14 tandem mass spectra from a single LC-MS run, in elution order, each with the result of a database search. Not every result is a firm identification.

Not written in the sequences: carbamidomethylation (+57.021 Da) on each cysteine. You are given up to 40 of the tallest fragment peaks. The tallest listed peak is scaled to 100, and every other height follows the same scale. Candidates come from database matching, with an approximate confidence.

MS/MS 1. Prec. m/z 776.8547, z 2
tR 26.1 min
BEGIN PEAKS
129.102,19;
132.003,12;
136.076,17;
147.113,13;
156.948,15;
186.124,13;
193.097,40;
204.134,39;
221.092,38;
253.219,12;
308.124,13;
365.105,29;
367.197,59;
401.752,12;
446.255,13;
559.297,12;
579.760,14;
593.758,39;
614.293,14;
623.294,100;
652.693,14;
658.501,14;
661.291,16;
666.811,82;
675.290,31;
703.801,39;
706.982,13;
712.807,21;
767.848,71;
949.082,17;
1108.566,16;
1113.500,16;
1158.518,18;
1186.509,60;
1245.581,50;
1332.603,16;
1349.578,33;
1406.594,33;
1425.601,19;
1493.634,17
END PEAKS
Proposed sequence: unassigned

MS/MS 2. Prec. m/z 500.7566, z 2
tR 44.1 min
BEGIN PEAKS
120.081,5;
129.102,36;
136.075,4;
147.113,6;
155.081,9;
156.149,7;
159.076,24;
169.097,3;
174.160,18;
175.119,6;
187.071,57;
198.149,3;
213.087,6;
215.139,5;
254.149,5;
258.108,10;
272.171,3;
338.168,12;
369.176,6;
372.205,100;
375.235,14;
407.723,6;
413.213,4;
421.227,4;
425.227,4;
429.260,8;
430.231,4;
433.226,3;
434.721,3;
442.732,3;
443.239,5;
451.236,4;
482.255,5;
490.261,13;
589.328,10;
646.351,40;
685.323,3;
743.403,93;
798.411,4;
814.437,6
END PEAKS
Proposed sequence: unassigned

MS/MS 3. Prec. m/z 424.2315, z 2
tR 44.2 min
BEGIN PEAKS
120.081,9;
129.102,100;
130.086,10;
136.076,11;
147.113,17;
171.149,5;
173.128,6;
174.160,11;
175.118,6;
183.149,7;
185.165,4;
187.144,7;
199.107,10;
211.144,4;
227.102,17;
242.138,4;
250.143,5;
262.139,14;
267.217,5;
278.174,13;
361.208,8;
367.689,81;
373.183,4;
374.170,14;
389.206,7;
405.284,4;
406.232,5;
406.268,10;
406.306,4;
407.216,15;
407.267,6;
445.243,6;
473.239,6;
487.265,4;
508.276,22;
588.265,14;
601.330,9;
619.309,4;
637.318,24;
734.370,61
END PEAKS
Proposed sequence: IPEFVDK
Probability: 99%
Not ruled out: nothing close
Matched peaks:
- 120.081: imm. F
- 129.102: y1-H2O
- 130.086: y1-NH3
- 147.113: y1
- 183.149: a2
- 199.107: PE-CO internal
- 211.144: b2
- 227.102: PE internal
- 262.139: y2
- 361.208: y3
- 367.689: y6++
- 374.170: PEF internal
- 473.239: PEFV internal
- 508.276: y4
- 588.265: PEFVD internal
- 619.309: y5-H2O
- 637.318: y5
- 734.370: y6

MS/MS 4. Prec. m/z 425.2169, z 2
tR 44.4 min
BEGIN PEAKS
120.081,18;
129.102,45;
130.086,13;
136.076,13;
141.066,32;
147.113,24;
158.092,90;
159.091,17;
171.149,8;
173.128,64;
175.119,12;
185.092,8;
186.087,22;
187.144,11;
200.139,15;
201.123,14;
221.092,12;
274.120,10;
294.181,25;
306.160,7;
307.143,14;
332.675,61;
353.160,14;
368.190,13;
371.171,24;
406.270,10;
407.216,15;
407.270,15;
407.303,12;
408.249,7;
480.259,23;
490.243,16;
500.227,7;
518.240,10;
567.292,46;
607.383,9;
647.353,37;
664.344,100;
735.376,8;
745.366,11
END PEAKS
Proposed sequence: NAPSWFK
Probability: 98%
Not ruled out: nothing close
Matched peaks:
- 120.081: imm. F
- 129.102: y1-H2O
- 130.086: y1-NH3
- 147.113: y1
- 158.092: a2
- 159.091: imm. W
- 185.092: PS internal
- 186.087: b2
- 274.120: SW internal
- 294.181: y2
- 332.675: y5++
- 353.160: PSW-H2O internal
- 368.190: y6++
- 371.171: PSW internal
- 480.259: y3
- 518.240: PSWF internal
- 567.292: y4
- 664.344: y5
- 735.376: y6

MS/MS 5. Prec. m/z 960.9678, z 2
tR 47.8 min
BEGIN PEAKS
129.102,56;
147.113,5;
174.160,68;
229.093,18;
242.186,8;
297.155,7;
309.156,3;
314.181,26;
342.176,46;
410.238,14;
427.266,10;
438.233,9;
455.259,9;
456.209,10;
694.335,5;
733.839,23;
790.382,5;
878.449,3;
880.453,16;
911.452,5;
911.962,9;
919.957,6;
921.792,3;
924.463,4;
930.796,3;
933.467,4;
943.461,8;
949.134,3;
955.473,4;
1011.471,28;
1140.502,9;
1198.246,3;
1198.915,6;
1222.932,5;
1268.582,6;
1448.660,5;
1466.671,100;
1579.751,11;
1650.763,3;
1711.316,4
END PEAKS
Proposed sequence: GGNIIPTQEPGYTTTESR
Probability: 90%
Not ruled out: nothing close
Matched peaks:
- 229.093: b3
- 314.181: a4
- 342.176: b4
- 427.266: a5
- 438.233: b5-NH3
- 455.259: b5
- 456.209: PTQE internal
- 694.335: y6
- 733.839: y13++
- 790.382: y14++
- 1011.471: y9
- 1268.582: y11
- 1448.660: y13-H2O
- 1466.671: y13
- 1579.751: y14

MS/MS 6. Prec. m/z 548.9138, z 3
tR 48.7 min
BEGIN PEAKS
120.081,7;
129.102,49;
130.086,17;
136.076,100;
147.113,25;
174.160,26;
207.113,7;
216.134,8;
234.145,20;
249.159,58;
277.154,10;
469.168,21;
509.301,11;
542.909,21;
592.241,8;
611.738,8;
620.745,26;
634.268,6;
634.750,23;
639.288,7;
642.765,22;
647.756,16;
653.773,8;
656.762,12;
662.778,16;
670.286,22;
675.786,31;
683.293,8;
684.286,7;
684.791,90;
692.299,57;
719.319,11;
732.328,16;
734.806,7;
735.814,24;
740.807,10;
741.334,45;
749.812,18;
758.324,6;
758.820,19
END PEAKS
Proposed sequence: no reliable match

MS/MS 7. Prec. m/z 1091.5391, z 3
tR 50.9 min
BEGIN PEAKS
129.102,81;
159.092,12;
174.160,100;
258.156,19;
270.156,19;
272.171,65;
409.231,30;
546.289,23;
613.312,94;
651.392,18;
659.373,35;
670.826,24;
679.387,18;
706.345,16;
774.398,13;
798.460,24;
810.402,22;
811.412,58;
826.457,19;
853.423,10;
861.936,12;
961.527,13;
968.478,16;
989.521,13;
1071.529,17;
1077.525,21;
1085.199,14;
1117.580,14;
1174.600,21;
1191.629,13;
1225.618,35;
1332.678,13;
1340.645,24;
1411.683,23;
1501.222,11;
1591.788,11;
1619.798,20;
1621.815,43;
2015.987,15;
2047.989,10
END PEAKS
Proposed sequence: unassigned

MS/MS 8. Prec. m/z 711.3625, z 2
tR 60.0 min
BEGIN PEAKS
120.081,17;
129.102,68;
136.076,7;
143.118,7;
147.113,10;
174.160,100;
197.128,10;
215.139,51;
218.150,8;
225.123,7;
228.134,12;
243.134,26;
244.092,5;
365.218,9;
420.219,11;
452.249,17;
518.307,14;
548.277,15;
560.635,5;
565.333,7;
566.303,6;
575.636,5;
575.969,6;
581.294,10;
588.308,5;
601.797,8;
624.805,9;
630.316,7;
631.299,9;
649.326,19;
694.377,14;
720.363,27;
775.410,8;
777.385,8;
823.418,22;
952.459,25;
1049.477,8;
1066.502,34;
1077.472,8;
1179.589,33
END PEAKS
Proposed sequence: EILNEEELSFAK
Probability: 99%
Not ruled out: nothing close
Matched peaks:
- 120.081: imm. F
- 129.102: y1-H2O
- 147.113: y1
- 215.139: a2
- 218.150: y2
- 225.123: b2-H2O
- 228.134: LN internal
- 243.134: b2
- 244.092: NE internal
- 365.218: y3
- 452.249: y4
- 565.333: y5
- 581.294: b5-H2O
- 694.377: y6
- 823.418: y7
- 952.459: y8
- 1049.477: y9-NH3
- 1066.502: y9
- 1179.589: y10

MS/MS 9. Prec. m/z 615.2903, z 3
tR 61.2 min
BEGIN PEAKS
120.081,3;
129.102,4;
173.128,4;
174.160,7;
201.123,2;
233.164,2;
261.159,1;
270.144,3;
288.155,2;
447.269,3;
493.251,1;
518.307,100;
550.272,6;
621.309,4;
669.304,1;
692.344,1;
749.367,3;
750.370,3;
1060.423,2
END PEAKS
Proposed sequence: none found

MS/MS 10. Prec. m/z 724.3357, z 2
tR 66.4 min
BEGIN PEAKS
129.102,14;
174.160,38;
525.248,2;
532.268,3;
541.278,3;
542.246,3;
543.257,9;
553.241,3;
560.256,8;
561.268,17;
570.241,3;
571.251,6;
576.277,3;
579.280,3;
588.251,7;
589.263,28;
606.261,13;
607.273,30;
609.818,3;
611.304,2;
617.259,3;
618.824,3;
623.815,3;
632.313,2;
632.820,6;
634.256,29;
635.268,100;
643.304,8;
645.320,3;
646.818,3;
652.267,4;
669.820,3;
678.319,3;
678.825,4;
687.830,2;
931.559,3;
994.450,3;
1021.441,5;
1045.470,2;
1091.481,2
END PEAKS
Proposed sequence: no confident match

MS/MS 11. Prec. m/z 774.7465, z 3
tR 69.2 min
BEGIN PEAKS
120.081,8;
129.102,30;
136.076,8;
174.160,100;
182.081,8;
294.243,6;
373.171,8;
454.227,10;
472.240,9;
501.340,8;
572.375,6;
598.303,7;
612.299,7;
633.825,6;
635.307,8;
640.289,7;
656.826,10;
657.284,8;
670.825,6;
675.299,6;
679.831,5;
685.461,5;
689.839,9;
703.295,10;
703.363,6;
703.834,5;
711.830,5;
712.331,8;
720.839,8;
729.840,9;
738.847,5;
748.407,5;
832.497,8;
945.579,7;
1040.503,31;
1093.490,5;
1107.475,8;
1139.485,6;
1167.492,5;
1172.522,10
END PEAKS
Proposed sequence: VTNSIGTATTGSSEAIM(+15.99)LAGLALK
Probability: 60%
Not ruled out: nothing close
Matched peaks:
- 129.102: y1-H2O
- 501.340: y5
- 572.375: y6
- 685.461: y7
- 832.497: y8
- 945.579: y9

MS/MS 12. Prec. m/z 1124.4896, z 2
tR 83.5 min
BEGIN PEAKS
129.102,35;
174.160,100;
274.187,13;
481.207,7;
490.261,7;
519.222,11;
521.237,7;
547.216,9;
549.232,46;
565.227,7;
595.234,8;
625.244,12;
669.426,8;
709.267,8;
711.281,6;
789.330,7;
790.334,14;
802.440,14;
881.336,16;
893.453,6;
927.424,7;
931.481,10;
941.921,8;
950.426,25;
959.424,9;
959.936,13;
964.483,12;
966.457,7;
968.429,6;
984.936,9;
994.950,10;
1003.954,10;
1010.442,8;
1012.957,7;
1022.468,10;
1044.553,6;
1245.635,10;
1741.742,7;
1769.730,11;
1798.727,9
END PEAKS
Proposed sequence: unidentified

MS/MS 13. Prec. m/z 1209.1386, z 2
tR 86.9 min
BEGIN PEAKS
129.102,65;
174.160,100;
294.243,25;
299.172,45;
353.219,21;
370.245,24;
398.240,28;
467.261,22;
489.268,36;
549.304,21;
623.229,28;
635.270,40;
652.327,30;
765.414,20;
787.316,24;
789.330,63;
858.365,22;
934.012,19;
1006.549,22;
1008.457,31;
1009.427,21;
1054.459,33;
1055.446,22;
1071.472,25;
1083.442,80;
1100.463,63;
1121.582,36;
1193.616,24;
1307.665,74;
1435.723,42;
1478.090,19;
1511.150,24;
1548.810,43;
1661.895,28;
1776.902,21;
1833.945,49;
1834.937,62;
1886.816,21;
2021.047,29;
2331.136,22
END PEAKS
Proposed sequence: LANVSVGDILQWDLQLYDVQK
Probability: 99%
Not ruled out: nothing close
Matched peaks:
- 129.102: y1-H2O
- 299.172: b3
- 370.245: a4
- 398.240: b4
- 467.261: b5-H2O
- 489.268: y4
- 652.327: y5
- 765.414: y6
- 1006.549: y8
- 1121.582: y9
- 1307.665: y10
- 1435.723: y11
- 1548.810: y12
- 1661.895: y13
- 1776.902: y14
- 1833.945: y15
- 1834.937: y15 isotope

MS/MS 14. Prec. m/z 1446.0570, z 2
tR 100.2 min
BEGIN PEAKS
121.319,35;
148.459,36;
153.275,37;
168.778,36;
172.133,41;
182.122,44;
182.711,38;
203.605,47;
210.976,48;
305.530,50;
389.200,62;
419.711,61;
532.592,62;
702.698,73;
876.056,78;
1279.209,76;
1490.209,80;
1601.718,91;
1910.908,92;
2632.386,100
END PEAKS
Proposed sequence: no peptide assigned

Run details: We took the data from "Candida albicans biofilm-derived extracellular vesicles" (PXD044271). Sampled organism(s): Candida albicans. Recorded for this sample: strain: SC5314; material: biofilm-derived extracellular vesicles; medium: RPMI 1640 with HEPES; time: 48 h biofilm growth. The sample was digested using trypsin. Acquired on Q Exactive HF.